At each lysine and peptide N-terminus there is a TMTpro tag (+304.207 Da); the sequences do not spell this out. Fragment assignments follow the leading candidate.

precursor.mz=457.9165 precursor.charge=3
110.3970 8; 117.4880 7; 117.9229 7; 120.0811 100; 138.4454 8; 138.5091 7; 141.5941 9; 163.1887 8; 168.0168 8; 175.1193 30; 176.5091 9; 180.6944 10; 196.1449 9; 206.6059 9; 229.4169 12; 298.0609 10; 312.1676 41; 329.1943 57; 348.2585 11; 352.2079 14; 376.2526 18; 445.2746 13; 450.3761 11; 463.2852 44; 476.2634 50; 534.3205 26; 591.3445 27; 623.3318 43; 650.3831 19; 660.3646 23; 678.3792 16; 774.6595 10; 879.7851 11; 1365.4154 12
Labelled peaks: y1 +R 175.1193; y3 +PG 329.1943; y4 +F 476.2634; y5 +F 623.3318; y5^2+ 312.1676; b1 +A 376.2526; b2 +S 463.2852; b3 +A 534.3205; b4 +G 591.3445; b5 +S 678.3792; b2-H2O 445.2746; b5-H2O 660.3646; a1 348.2585; a5 650.3831; Imm-F 120.0811
Sequence: ASAGSAFFPGR (high)
Calculated mass: 1370.7267 Da | Cleavages seen: 9 of 10 | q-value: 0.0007 | Protein: Phenylalanine--tRNA ligase beta subunit (Farsb, Q9WUA2) | Protein positions: 537-547 | Taxon: Mus musculus

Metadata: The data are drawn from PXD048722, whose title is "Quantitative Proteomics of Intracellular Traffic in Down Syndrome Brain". The sample was taken from Mus musculus. Sample details: strain: Ts65Dn x B6C3F1 offspring; material: cerebral cortex synaptic fraction; extract: Triton-insoluble synaptic fraction. Digestion of the proteins employed trypsin. MS used: Orbitrap Fusion.